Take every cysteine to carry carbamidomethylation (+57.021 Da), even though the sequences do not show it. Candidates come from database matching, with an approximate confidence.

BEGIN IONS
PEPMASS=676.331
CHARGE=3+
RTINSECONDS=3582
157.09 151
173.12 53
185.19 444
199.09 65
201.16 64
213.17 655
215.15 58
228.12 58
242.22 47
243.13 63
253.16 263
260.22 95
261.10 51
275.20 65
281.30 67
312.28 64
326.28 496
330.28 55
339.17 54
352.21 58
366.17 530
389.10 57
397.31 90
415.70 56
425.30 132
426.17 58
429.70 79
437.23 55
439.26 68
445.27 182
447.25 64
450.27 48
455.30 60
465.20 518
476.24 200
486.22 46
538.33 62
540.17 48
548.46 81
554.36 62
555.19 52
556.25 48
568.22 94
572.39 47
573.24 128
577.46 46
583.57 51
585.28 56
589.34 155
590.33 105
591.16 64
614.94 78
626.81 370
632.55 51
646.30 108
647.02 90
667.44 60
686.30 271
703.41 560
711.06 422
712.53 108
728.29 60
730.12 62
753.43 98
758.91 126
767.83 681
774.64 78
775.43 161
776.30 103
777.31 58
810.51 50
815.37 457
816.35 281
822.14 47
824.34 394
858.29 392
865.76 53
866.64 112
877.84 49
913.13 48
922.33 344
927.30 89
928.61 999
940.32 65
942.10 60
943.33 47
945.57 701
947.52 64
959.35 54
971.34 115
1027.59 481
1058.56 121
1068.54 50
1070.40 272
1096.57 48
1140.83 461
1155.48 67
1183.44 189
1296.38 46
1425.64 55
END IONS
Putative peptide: SSPPSAGNSPSSLKFPSSHR - very likely
Elemental formula: C86H135N27O30
Share of listed intensity explained: 14%
Peak labels:
mz,ion
312.28,y2
486.22,y4
971.34,y8
1058.56,y9
573.24,y10++
185.19,b4++
585.28,b13++
815.37,b17++
157.09,b2-H2O or y1-H2O
476.24,b11-H2O++ or y13-H2O+++
858.29,y7 or b18++
927.30,y18++ or b19++

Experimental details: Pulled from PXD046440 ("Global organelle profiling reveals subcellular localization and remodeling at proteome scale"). The study's record names Homo sapiens and Human coronavirus OC43. enzyme=trypsin. Which instrument and fragmentation? Orbitrap Fusion Lumos and HCD. Expect fragment mass errors of up to 0.5 m/z.